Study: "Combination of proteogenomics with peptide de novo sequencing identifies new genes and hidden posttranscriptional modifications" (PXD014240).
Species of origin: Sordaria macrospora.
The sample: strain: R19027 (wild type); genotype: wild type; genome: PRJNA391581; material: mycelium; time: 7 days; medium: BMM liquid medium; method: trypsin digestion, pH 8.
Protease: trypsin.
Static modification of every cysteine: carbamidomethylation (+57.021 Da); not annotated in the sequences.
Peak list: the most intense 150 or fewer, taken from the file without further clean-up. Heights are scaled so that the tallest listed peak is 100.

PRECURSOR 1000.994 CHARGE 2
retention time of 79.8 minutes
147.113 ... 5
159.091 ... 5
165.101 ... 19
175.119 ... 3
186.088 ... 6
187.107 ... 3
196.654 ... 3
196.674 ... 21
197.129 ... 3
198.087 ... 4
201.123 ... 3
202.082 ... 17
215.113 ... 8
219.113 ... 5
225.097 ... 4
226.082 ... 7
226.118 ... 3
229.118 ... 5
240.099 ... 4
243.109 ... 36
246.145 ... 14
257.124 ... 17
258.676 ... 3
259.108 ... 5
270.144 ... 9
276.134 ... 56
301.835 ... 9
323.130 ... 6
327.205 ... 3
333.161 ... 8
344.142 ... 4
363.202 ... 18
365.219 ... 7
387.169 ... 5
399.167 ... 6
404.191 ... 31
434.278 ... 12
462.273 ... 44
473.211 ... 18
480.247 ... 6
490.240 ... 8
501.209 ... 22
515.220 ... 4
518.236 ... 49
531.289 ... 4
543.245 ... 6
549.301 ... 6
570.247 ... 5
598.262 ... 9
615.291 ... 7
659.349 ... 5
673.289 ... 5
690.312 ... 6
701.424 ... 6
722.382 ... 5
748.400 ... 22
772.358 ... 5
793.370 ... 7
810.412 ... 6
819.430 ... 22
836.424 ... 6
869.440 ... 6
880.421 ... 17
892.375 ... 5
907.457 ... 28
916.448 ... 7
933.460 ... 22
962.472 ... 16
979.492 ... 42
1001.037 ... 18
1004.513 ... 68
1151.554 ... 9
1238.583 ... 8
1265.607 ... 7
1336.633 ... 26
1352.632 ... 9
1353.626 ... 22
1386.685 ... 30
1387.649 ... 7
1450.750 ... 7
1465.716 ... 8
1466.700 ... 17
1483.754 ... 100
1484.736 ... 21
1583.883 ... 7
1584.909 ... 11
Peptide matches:
1. FQQNPPPAVSQAANAFSNL (high, 99%)
Modifications: none | Share of listed intensity explained: 46% | Backbone bonds with an ion: 9 of 18 | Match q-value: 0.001 | Source protein: Class E vacuolar protein-sorting machinery protein HSE1 (SMACR_01374, A0A8S8ZYA5) | Protein positions: 95-113 | Observed mass: 1999.973 Da | Stretches of unproven order: F1-Q2, P6-A8, S10-A12, A13-A15, F16-S17, N18-L19
Marked peaks: 1483.754 y_15 | 276.134 b_2 | 518.236 b_4 | 462.273 internal PPPAV | 979.492 b_9 | 404.191 b_3 | 1386.685 y_14 | 501.209 b_4-NH3 | 363.202 internal PPPA | 257.124 internal AAN | 1466.700 y_15-NH3 | 880.421 b_8 | 962.472 b_9-NH3 | 246.145 y_2 | 598.262 b_5-NH3 | 490.240 a_4 | 1465.716 y_15-H2O | 365.219 internal PPAV | 1265.607 b_12 | 615.291 b_5 | 480.247 y_4 | 549.301 internal PPPAVS | 387.169 b_3-NH3 | 229.118 y_2-NH3 | 259.108 b_2-NH3